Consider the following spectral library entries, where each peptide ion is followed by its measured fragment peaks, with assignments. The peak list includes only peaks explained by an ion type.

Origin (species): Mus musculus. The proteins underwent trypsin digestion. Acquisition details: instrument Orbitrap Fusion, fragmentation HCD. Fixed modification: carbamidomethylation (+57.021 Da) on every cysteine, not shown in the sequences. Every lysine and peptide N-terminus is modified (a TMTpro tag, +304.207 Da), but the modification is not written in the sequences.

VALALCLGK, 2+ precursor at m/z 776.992
171.1123 69 int. LG
305.2157 444 tag ion
376.2900 259 a1+
404.2844 846 b1+
451.3221 999 y1+
475.3221 556 b2+
508.3438 563 y2+
588.4073 454 b3+
621.4269 224 y3+
659.4445 537 b4+
772.5284 308 b5+
781.4595 449 y4+
894.5422 405 y5+
904.5609 114 a6+
932.5612 245 b6+
965.5801 297 y6+
1045.6432 198 b7+
1078.6672 202 y7+
1102.6610 110 b8+
1149.6980 359 y8+
Confidence in the match: 99%

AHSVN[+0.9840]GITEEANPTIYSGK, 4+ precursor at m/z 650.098
102.0552 88 imm(E)
110.0715 360 imm(H)
136.0760 486 imm(Y)
171.1132 127 int. GI
181.0974 316 int. PT-H2O
186.0879 91 int. AN
199.1082 196 int. PT
231.0979 100 int. TE
251.1032 83 int. YS
257.1601 175 b2++
291.6713 144 b3-H2O++
300.6760 254 b3++
305.2151 324 tag ion
341.2050 103 b4-H2O++
360.1420 140 int. TEE
376.2540 194 b1+
407.7245 402 b5++
436.2350 845 b6++
451.3221 900 y1+
492.7770 329 b7++
508.3441 624 y2+
513.3134 122 b2+
534.2962 593 b8-H2O++
535.3168 77 y7++
543.3015 234 b8++
595.3761 657 y3+
598.8184 451 b9-H2O++
607.8228 432 b9++
663.3405 158 b10-H2O++
672.3442 999 b10++
698.8578 187 b11-H2O++
699.4103 78 b4+
707.8627 692 b11++
755.8746 95 b12-H2O++
758.4401 857 y4+
764.8841 471 b12++
814.4427 81 b5+
871.5328 96 y5+
956.5491 101 a7+
984.5460 420 b7+
Confidence in the match: 99%

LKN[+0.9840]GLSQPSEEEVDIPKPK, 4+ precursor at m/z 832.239
259.0943 99 int. EE
305.2173 147 tag ion
418.3010 116 b1+
443.1766 109 int. PSEE
451.3212 429 y1+
483.3189 416 b3++
530.3623 224 y2-H2O+
539.3692 824 y4++
548.3754 999 y2+
568.3725 149 b5++
595.9110 354 y5++
611.8859 162 b6++
666.9124 171 b7-H2O++
675.9178 859 b7++
896.9982 191 b11++
961.5239 208 b12++
965.6284 139 b3+
988.5612 292 y12++
1068.5719 748 b14++
1077.7305 447 y4+
1350.8394 206 b7+
Confidence in the match: 99%

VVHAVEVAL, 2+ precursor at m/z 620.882
110.0716 177 imm(H)
143.1182 25 int. AV-CO
171.1131 43 int. AV
201.1239 24 int. VE-CO
203.1393 32 y2+
229.1187 40 int. VE
300.1560 25 int. AVE
305.2153 25 tag ion
308.1720 12 int. VHA
328.1874 16 int. VEV
356.2284 999 b4++
376.2892 16 a1+
404.2845 78 b1+
405.7626 345 b5++
437.2149 15 int. HAVE
470.2842 689 b6++
475.3591 12 a2+
503.3530 335 b2+
519.8185 70 b7++
555.3358 15 b8++
612.4164 25 a3+
640.4116 104 b3+
683.4523 10 a4+
711.4478 76 b4+
810.5164 21 b5+
939.5612 25 b6+
Confidence in the match: 99%

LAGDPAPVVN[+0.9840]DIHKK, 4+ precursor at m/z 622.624
110.0716 125 imm(H)
296.1976 49 int. PVV
305.2157 279 tag ion
378.5938 32 y4+++
390.3050 208 a1+
418.3004 498 b1+
442.3167 137 y2++
451.3219 756 y1+
488.3009 53 y7+++
489.3378 87 b2+
510.8466 148 y3++
546.3601 64 b3+
553.6764 131 y9+++
567.3881 110 y4++
624.9016 146 y5++
661.3867 999 b4+
682.4163 328 y6++
731.9506 229 y7++
781.4854 70 y8++
829.4775 396 b6+
830.0112 190 y9++
Confidence in the match: 99%